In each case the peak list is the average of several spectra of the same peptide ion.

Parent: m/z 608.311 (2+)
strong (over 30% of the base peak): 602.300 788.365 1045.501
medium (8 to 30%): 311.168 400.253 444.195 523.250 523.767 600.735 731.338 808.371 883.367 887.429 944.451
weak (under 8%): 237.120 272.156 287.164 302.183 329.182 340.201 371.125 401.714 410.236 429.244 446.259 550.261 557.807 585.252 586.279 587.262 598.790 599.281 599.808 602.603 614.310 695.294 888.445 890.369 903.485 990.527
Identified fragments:
272.16: b3
311.17: b4-H2O
329.18: b4
410.24: b5-H2O
523.25: y10^2+
550.26: y11-NH3^2+
602.30: y5
614.31: b7
731.34: y6
788.37: y7
887.43: y8
888.45: y8 M+1
944.45: y9
1045.50: y10
Best candidate: VATGVGEPLC[Carbamidomethyl]GR
Chance of being right: 0.99
PTMs: carbamidomethylation on C10 | Calculated monoisotopic mass: 1214.6078 Da | Cleavages seen: 6 of 11

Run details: The sample material stems from Zea mays. Dissociation method: CID.